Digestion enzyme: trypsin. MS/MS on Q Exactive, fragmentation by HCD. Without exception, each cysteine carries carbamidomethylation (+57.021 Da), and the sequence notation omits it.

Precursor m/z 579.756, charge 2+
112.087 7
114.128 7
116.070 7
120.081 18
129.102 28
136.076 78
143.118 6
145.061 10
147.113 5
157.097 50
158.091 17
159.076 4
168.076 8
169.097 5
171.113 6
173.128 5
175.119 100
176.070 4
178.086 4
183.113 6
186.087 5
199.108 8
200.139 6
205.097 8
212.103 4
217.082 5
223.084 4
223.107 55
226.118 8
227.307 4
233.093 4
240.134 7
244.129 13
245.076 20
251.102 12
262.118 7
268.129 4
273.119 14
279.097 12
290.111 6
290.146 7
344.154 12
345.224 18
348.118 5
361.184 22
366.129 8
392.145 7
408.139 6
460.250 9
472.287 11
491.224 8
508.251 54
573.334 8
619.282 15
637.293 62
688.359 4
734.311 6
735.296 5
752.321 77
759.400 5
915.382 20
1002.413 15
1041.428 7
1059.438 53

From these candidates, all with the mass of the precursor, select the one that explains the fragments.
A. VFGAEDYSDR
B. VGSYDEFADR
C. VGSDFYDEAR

B. Compare the matched b and y ions: 4 for A, 11 for B and 6 for C.

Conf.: 0.99
Assigned peaks: {"112.087": "R-NH3 immonium", "120.081": "F immonium", "129.102": "a2", "136.076": "Y immonium", "145.061": "GS internal", "157.097": "b2", "158.091": "y1-NH3", "175.119": "y1", "217.082": "DE-CO internal", "223.107": "SY-CO internal", "226.118": "b3-H2O", "233.093": "SY-H2O internal", "244.129": "b3", "245.076": "DE internal", "251.102": "SY internal", "273.119": "y2-NH3", "279.097": "YD internal", "290.146": "y2", "344.154": "y3-NH3", "348.118": "SYD-H2O internal", "361.184": "y3", "366.129": "SYD internal", "392.145": "DEF internal", "408.139": "YDE internal", "491.224": "y4-NH3", "508.251": "y4", "619.282": "y5-H2O", "637.293": "y5", "734.311": "y6-H2O", "735.296": "y6-NH3", "752.321": "y6", "915.382": "y7", "1002.413": "y8", "1041.428": "y9-H2O", "1059.438": "y9"}